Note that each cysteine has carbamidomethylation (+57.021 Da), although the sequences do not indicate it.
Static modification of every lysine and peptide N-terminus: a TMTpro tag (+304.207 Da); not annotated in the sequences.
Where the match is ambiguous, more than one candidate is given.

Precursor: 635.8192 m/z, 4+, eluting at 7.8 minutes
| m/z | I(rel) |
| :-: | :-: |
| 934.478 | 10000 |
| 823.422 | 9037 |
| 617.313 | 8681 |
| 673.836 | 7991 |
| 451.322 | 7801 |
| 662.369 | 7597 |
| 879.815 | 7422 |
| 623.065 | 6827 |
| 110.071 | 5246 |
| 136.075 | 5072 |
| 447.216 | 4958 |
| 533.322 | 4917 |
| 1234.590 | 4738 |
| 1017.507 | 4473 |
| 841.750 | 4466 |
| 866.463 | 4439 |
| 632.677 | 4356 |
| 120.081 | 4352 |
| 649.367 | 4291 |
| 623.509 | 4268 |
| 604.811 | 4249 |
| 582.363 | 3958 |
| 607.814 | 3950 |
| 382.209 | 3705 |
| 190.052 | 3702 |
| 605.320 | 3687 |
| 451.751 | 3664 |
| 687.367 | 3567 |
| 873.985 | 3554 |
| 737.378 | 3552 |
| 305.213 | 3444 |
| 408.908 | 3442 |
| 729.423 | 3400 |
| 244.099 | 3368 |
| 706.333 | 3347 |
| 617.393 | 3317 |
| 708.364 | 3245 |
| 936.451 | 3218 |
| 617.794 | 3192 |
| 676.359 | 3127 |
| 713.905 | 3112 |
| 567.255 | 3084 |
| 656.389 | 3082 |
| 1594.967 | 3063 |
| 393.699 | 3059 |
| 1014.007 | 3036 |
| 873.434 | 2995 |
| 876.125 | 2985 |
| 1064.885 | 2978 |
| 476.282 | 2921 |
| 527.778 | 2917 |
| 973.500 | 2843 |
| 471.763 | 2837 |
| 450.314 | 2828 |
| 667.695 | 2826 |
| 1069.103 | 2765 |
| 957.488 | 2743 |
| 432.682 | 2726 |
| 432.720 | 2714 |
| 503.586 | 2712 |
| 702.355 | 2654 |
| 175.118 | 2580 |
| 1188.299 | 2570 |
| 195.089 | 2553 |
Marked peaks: y1 = 175.118, y5 = 605.320, y6 = 676.359, y7 = 823.422, y9 = 1017.507, y12++ = 673.836, b2 = 533.322, b3 = 662.369, b6 = 934.478, immonium H = 110.071, immonium F = 120.081, whole tag = 305.213
Putative peptide: LDETGNLM[+15.9949]ISEGHFASETIR [90%]
Molecular formula: C102[13C]7H175N27[15N]2O38S
Intensity explained: 26%
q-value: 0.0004
Measured neutral mass: 2539.248 Da

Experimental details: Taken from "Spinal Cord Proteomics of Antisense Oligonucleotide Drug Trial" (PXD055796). Sample origin: Homo sapiens. The peptides result from digestion with trypsin. Peptides were fragmented with HCD and the spectra were recorded on Orbitrap Astral.